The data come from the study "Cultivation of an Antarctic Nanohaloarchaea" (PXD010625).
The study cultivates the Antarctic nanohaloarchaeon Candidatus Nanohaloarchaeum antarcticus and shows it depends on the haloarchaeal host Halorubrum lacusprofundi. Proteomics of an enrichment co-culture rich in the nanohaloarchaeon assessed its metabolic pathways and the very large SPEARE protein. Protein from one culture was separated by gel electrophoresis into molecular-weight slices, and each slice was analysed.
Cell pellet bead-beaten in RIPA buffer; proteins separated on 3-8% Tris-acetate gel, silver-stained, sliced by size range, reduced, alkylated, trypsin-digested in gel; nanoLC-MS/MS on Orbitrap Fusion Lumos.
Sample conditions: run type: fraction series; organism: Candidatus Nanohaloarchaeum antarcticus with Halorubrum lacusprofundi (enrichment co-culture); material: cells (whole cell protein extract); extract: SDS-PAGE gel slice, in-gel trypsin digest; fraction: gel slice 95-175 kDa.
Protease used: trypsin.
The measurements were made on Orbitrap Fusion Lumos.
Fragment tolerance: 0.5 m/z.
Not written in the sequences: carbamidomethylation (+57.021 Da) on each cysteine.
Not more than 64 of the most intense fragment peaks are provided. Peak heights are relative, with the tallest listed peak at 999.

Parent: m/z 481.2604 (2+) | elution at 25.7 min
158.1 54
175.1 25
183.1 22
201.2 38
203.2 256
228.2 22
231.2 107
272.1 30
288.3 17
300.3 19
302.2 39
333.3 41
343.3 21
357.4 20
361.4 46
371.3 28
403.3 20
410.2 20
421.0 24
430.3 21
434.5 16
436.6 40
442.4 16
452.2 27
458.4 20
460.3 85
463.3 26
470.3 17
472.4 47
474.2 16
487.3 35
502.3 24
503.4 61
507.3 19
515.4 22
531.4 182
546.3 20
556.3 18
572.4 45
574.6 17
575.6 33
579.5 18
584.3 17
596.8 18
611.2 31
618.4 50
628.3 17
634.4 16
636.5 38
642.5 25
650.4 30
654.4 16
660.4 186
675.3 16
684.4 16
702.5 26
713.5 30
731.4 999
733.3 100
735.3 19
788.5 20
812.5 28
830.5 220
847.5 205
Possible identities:
  MVAEAVVSR: 0.99
Calculated mass: 960.5063 Da | Matched intensity: 62% | Residues whose order the peaks leave open: V7-S8
Peak assignments: 731.4 = y7, 203.2 = a2, 830.5 = y8, 660.4 = y6, 531.4 = y5, 231.2 = b2, 460.3 = y4, 158.1 = y1-NH3, 472.4 = precursor-H2O 2+, 361.4 = y3, 302.2 = b3, 713.5 = y7-H2O, 812.5 = y8-H2O, 175.1 = y1, 502.3 = b5, 343.3 = y3-H2O